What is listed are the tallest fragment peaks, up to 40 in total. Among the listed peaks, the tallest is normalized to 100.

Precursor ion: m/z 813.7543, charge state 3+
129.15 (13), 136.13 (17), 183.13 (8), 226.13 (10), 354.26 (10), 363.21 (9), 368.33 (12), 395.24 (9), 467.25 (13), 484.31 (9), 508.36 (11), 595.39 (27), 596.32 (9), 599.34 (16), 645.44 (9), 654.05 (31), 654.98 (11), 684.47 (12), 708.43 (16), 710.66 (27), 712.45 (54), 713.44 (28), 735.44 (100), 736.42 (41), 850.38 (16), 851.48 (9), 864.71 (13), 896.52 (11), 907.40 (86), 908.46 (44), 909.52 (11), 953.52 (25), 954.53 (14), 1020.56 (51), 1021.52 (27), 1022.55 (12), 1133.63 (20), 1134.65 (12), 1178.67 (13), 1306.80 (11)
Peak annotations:
y3 +GMR 363.21
y6 +PFQ 735.44
y6++ 368.33
y7 +D 850.38
y8 +G 907.40
y9 +L 1020.56
y10 +L 1133.63
y16++ 864.71
b4 395.24
b5 +I 508.36
b7 +GF 712.45
b9 +PS 896.52
b10 +G 953.52
b12 +PQ 1178.67
b13 +Q 1306.80
b13++ 654.05
b14++ +L 710.66
a2 183.13
a7 684.47
b7 iso1 713.44
y6 iso1 736.42
y7 iso1 851.48
y8 iso1 908.46
b10 iso1 954.53
y9 iso1 1021.52
y10 iso1 1134.65
Ranking:
1) IPSPIGFPSGPQQLLGDPFQGMR (confidence 0.99)
Modifications: none
Elemental formula: C111H171N29O31S
Calculated mass: 2438.2417 Da
Precursor mass error: -0.2 ppm
Intensity explained: 79%
Bonds covered: 12 of 22
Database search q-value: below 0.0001
Species: Mus musculus
Neutral mass: 2438.241 Da
Order not fixed by the main ion series: I1-P4, G6-F7, P8-S9, P11-Q12, P18-Q20, G21-R23

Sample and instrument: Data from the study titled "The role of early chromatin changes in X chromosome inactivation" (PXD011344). Sample: Mus musculus. Sample conditions: strain: TX1072 female embryonic stem cell line or derived clone; material: embryonic stem cell nuclear extract; extract: anti-FLAG immunoprecipitation, on-bead digest. The digestion used trypsin. Acquisition: HCD on Orbitrap Fusion. Low-resolution MS/MS; allow 0.5 m/z on fragment masses.